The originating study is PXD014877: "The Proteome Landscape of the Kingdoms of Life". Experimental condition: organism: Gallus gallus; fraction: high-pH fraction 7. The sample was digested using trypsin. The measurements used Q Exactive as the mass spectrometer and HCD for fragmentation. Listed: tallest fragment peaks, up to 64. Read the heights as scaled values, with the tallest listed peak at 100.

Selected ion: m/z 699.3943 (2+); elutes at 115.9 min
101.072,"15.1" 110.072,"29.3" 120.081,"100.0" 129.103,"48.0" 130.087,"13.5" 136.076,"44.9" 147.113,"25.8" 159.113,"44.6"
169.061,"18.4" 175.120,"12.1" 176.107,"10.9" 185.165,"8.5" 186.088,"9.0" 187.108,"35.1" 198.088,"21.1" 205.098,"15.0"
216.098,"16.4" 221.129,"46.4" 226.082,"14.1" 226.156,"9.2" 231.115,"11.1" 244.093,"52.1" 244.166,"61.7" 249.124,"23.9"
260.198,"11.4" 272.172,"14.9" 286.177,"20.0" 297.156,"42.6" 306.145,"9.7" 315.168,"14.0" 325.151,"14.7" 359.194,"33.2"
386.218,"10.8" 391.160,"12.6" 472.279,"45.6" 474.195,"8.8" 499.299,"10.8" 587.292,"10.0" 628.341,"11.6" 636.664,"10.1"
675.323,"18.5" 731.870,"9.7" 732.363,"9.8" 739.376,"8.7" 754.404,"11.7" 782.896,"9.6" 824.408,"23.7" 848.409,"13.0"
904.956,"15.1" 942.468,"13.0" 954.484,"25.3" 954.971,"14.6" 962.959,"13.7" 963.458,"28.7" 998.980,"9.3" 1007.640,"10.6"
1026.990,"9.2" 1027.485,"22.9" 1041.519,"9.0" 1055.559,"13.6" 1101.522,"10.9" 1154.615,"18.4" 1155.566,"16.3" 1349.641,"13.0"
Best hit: NEFTITHVIVPK
How sure: confident, 99%
Formula: C65H104N16O18
Monoisotopic mass: 1396.7715 Da
Mass error: +1.9 ppm
Matched intensity: 35%
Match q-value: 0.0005
Observed mass: 1396.774 Da
Order taken from the database: N1-E2, T4-V8
Peak labels: 120.081 is F immonium, 244.166 is y2, 244.093 is b2, 129.103 is y1-H2O, 110.072 is H immonium, 147.113 is y1, 1154.615 is b10, 216.098 is a2, 226.082 is b2-H2O, 1055.559 is b9, 130.087 is y1-NH3, 942.468 is b8, 391.160 is b3, 1007.640 is y9, 587.292 is b5-H2O, 226.156 is y2-H2O, 474.195 is b4-H2O